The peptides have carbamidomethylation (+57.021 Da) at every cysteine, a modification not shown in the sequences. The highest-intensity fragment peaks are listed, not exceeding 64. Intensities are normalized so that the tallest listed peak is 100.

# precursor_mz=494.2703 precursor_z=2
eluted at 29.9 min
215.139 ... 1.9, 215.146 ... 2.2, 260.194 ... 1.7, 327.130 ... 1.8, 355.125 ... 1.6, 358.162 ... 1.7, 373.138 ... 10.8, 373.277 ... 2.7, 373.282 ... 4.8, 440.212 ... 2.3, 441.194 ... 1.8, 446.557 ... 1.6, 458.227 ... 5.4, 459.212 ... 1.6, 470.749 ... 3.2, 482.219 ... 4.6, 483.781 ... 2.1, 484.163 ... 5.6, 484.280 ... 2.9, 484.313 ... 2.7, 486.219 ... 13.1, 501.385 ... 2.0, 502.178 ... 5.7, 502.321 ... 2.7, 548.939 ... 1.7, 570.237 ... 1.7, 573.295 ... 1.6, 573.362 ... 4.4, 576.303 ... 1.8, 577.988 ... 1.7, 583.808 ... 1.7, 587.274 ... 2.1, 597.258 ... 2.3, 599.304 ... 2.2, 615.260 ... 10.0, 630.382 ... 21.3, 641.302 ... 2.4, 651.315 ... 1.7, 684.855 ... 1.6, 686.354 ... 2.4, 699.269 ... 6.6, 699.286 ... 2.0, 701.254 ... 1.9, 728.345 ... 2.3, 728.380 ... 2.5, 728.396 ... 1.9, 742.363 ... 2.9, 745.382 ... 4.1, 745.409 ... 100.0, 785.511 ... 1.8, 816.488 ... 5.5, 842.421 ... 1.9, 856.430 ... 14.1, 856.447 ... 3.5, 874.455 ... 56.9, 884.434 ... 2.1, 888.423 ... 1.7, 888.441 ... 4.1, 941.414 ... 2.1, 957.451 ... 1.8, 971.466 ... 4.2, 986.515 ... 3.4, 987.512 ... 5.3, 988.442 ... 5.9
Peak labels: 260.194 -> y2 | 373.282 -> y3 | 502.321 -> y4 | 573.362 -> y5 | 630.382 -> y6 | 745.409 -> y7 | 874.455 -> y8 | 358.162 -> b3 | 486.219 -> b5 | 615.260 -> b6 | 728.345 -> b7 | 484.313 -> y4-H2O | 728.380 -> y7-NH3 | 856.447 -> y8-H2O | 597.258 -> b6-H2O | 215.139 -> a2 | 458.227 -> a5 | 373.138 -> int EDGA
Best match: IEDGAEILK [confident]
Molecular formula: C43H74N10O16
Calculated monoisotopic mass: 986.5284 Da
Error: -2.4 ppm
Explained intensity: 64%
Bond coverage: 7 of 8
Protein match: Fe-S cluster assembly ATPase SufC (sufC, A0A3M7TCE6)
Residues: 11-19
Taxon: Chryseobacterium nematophagum
Observed mass: 986.526 Da

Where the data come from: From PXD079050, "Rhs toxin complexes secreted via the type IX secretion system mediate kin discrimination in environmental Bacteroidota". Sample source (organism): Chryseobacterium nematophagum. Conditions of this sample: material: culture supernatant (secreted proteins); time: overnight culture; extract: TCA precipitation. The peptides come from proteins digested with trypsin. The experiment used timsTOF HT as its mass spectrometer.